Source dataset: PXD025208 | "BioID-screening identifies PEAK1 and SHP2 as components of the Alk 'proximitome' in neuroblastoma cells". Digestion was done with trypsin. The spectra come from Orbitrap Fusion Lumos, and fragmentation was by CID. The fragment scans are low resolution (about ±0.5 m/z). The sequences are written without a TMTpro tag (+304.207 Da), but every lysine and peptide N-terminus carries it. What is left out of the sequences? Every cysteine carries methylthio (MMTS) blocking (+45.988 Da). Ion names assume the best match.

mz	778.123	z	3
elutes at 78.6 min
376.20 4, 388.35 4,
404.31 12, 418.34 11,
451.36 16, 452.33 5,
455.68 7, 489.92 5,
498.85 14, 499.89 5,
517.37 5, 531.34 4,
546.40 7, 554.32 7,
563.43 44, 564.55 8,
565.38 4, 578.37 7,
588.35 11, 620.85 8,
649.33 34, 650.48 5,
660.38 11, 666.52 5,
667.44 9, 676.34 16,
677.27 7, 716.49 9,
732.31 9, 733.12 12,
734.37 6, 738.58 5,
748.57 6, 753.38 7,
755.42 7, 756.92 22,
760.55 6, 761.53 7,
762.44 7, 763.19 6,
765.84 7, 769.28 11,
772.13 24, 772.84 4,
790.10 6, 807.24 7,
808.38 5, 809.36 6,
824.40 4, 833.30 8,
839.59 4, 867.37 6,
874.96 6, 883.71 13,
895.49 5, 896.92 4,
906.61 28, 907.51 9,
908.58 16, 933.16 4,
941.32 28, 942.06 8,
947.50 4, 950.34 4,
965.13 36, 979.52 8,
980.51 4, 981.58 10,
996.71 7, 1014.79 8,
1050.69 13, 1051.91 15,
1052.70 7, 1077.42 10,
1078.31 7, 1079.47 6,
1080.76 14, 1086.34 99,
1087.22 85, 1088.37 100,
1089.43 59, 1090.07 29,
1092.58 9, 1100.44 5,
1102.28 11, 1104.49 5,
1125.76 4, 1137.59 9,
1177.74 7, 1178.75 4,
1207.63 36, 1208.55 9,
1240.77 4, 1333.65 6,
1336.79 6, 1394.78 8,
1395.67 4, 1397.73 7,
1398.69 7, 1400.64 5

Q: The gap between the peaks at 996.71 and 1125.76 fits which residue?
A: Gap of 129.05 observed, consistent with residue mass 129.04 for glutamate (E).

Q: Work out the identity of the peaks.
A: 563.43 -> y4++ | 1207.63 -> b8 | 965.13 -> y11++ | 772.13 -> precursor-H2O+++ | 451.36 -> y1 | 908.58 -> y10++ | 498.85 -> y3++ | 883.71 -> y2 | 404.31 -> b1 | 588.35 -> b3 | 716.49 -> b4 | 1208.55 -> b8 13C | 1092.58 -> b7 | 979.52 -> b6 | 620.85 -> y5++ | 996.71 -> y3 | 452.33 -> y1 13C | 517.37 -> b2 | 1125.76 -> y4 | 980.51 -> b6 13C | 1240.77 -> y5

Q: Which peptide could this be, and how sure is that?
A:
#1 VLAQCNIDELKK (0.99)

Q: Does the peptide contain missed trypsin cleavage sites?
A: Yes, 1; the enzyme did not cut after K11.